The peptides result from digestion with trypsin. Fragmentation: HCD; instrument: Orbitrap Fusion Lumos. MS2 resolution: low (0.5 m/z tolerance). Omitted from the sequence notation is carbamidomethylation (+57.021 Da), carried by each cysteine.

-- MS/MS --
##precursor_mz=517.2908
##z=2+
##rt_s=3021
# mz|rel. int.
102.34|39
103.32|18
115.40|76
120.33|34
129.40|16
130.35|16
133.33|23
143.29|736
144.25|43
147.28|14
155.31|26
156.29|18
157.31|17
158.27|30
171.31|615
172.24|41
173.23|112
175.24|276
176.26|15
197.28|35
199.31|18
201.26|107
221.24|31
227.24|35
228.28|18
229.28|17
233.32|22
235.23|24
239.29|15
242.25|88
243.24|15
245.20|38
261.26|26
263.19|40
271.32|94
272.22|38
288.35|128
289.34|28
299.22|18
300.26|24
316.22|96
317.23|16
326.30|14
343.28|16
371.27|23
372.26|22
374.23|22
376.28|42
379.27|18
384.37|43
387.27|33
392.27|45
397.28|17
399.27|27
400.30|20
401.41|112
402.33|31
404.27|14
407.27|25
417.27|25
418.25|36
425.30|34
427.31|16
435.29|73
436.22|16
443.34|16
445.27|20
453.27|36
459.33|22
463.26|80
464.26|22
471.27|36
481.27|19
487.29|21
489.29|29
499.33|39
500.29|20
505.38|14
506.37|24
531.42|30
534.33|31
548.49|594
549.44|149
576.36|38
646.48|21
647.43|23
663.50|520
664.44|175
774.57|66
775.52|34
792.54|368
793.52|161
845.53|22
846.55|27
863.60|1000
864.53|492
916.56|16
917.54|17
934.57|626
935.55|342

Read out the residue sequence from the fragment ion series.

For the precursor at m/z 517.2908 in charge state 2+, the neutral mass is 1032.567 Da.

Starting from water plus a proton (19.018), the y series reads from the C-terminus:
y1 175.24: +156.22 = R
y2 288.35: +113.11 = L/I
y3 401.41: +113.06 = L/I
y4 548.49: +147.08 = F
y5 663.50: +115.01 = D
y6 792.54: +129.04 = E
y7 863.60: +71.06 = A
y8 934.57: +70.97 = A
From the final y ion to the full peptide (MH+): 99.00 = V

b series, read from the N-terminus, beginning at a proton (1.007):
b2 171.31: +170.30 = a gap that may be A + V, or G + L/I (this step gives no order)
b3 242.25: +70.94 = A
b4 371.27: +129.02 = E

Peptide: VAAEDFILR | calculated mass: 1032.560 Da. The mass differences alone cannot distinguish L from I.

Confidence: 99%
What each peak is:
  120.33 imm F
  143.29 a2
  158.27 y1-NH3
  171.31 b2
  175.24 y1
  242.25 b3
  271.32 y2-NH3
  288.35 y2
  371.27 b4
  384.37 y3-NH3
  401.41 y3
  402.33 y3 iso1
  531.42 y4-NH3
  548.49 y4
  549.44 y4 iso1
  646.48 y5-NH3
  663.50 y5
  664.44 y5 iso1
  774.57 y6-H2O
  792.54 y6
  793.52 y6 iso1
  845.53 y7-H2O
  846.55 y7-NH3
  863.60 y7
  864.53 y7 iso1
  934.57 y8
  935.55 y8 iso1